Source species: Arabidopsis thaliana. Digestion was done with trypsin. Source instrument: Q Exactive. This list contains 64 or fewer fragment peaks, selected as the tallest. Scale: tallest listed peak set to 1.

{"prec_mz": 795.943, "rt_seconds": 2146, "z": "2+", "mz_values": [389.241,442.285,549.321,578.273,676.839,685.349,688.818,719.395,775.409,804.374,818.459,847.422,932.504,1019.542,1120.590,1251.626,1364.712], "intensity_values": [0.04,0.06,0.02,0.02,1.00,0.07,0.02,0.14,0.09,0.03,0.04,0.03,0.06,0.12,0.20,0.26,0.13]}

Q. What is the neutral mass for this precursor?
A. Result 1589.871 Da; calc: (m/z − 1.00728) × 2.

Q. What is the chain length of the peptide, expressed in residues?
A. Residues: 15.

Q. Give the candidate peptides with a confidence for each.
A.
- LLIMTSNVGSSVIEK, 99%

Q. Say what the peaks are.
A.
m/z 389.241: y3
m/z 719.395: y7
m/z 818.459: y8
m/z 932.504: y9
m/z 1019.542: y10
m/z 1120.590: y11
m/z 1251.626: y12
m/z 1364.712: y13

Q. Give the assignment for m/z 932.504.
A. The ion y9 accounts for m/z 932.504: the last 9 residues (NVGSSVIEK), charge 1+.